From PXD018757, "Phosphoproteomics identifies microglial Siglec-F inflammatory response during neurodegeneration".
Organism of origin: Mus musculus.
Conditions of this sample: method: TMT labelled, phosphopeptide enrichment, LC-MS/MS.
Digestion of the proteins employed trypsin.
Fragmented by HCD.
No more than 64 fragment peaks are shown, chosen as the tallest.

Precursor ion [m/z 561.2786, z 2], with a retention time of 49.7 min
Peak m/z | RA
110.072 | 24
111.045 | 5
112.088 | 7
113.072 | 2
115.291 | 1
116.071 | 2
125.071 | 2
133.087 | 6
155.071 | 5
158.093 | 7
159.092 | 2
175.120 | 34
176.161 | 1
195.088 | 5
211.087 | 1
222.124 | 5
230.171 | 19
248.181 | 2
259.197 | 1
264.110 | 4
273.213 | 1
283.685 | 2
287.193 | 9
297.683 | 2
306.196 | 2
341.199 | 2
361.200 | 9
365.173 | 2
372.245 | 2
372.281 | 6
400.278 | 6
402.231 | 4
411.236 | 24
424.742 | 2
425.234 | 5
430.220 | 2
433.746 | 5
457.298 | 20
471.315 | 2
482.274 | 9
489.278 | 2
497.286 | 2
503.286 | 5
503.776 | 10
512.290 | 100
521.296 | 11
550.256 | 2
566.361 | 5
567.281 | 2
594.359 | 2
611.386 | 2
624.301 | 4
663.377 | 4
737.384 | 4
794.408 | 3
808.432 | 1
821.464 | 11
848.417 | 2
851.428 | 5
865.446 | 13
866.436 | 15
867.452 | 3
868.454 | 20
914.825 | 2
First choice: [TMT6plex]-GLGHS[Phospho]WR (99%)
Theoretical neutral mass: 1120.5382 Da
Backbone bonds with an ion: 6 of 6
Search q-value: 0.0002
Protein match: Metabotropic glycine receptor (Gpr158, Q8C419)
Protein's organism: Mus musculus
Identified fragments: 110.072: imm H, 112.088: imm R-NH3, 158.093: y1-NH3, 159.092: imm W, 175.120: y1, 195.088: int GH, 230.171: tag ion, 259.197: a1, 287.193: b1, 297.683: b4(2+), 361.200: y2, 372.281: a2, 400.278: b2, 425.234: b6-H3PO4(2+), 430.220: y3-H3PO4, 457.298: b3, 512.290: parent-H3PO4(2+), 566.361: a4, 567.281: y4-H3PO4, 594.359: b4, 624.301: y5-H3PO4, 663.377: b5-H3PO4, 737.384: y6-H3PO4